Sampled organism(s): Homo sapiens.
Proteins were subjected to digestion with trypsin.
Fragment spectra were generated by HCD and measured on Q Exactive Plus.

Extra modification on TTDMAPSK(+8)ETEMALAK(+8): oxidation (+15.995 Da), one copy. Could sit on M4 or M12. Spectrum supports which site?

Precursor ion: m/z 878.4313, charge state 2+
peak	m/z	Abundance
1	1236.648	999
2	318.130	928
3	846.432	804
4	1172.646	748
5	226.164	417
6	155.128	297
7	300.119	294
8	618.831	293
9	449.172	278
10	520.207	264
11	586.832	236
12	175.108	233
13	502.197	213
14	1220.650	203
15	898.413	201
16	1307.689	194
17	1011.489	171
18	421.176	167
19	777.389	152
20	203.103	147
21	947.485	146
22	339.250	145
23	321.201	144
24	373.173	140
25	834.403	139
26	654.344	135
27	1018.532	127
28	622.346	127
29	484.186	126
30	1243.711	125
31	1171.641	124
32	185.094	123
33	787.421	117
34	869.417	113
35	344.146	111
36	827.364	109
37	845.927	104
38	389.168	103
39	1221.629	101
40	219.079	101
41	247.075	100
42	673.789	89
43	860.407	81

The evidence from b4 at 449.172, y11^2+ at 618.831 and y11 at 1236.648 fits M12 and not M4. The peptide is TTDMAPSK(+8)ETEM(ox)ALAK(+8), with the modification on M12.

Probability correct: 99%
Interpreted peaks:
* 155.128 = y1
* 175.108 = a2
* 185.094 = b2-H2O
* 203.103 = b2
* 219.079 = M(ox)A internal
* 226.164 = y2
* 247.075 = DM internal
* 300.119 = b3-H2O
* 318.130 = b3
* 321.201 = PSK(+8) internal
* 339.250 = y3
* 421.176 = a4
* 449.172 = b4
* 502.197 = b5-H2O
* 520.207 = b5
* 586.832 = y11-CH4SO^2+
* 618.831 = y11^2+
* 622.346 = y12-CH4SO^2+
* 654.344 = y12^2+
* 673.789 = b12^2+
* 777.389 = y14^2+
* 787.421 = y7
* 846.432 = precursor-CH4SO^2+
* 869.417 = precursor-H2O^2+
* 1172.646 = y11-CH4SO
* 1236.648 = y11
* 1307.689 = y12